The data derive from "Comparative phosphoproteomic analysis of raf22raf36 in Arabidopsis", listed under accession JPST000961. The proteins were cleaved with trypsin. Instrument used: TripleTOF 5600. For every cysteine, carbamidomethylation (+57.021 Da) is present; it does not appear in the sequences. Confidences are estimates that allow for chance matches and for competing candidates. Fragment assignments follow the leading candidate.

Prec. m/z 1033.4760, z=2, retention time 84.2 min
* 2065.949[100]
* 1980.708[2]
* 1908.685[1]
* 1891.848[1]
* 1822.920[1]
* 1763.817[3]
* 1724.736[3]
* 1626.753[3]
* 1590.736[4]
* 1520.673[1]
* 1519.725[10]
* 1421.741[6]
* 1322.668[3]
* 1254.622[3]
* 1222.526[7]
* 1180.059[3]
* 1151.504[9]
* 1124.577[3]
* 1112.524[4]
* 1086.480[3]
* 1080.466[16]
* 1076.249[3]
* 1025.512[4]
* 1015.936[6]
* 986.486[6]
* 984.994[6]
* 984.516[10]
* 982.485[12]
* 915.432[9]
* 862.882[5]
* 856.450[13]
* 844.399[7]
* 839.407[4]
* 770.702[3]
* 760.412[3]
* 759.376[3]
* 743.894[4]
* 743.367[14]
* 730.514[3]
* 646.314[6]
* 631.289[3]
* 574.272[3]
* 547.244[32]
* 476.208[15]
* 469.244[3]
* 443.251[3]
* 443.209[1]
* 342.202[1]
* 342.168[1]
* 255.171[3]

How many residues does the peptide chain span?
20 residues long.

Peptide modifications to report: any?
Yes, list phosphorylation on S12.

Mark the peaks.
342.20 b3
443.25 b4
476.21 y4
547.24 y5
646.31 y6
844.40 b8
856.45 y8
862.88 y17^2+
915.43 b9
982.49 y10-H3PO4
986.49 b10
1080.47 y10
1112.52 b12-H3PO4
1124.58 y12-H3PO4
1151.50 y11
1222.53 y12
1322.67 b14-H3PO4
1421.74 b15-H3PO4
1519.73 b15
1590.74 b16
1626.75 y17-H3PO4
1724.74 y17
1891.85 b19
2065.95 parent

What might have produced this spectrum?
DILTGSQEAAGS[Phospho]PLVAGDER, 0.99

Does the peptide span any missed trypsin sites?
No site was missed.

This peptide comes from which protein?
Uncharacterized protein (C24_LOCUS15019, A0A5S9XIU0), residues 695 to 714; number of other genes with the same peptide: 4.

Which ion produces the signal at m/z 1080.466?
Peak m/z 1080.466 -> y10: the last 10 residues (GSPLVAGDER), charge 1+.